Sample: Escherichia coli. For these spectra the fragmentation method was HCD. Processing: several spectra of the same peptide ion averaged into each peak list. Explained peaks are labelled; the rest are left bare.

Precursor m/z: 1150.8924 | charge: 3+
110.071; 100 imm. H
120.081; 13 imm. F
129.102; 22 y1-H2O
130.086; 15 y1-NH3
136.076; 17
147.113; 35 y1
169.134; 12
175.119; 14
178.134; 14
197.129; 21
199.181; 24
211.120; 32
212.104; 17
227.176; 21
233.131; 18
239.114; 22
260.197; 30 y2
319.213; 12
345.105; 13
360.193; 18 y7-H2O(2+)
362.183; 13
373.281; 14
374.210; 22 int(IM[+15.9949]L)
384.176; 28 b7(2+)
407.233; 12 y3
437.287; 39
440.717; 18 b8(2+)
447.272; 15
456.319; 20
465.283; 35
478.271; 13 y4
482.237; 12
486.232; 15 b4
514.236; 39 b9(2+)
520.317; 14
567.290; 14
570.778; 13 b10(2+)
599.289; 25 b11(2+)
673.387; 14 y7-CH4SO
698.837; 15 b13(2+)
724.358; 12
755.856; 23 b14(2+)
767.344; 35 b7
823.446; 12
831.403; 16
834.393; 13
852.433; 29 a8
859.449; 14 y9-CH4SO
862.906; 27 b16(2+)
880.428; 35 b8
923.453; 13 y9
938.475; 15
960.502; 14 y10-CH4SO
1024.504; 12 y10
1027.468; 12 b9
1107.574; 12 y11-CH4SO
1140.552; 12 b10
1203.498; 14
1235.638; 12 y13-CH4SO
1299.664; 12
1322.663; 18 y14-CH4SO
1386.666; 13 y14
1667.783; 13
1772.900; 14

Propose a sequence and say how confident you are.
#1 REAEGSHIM[+15.9949]LGAQNVDLNLSGAFTGETSAAM[+15.9949]LK | 0.99

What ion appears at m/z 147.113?
m/z 147.113 is due to y1, that is, the last residue (K), charge 1+.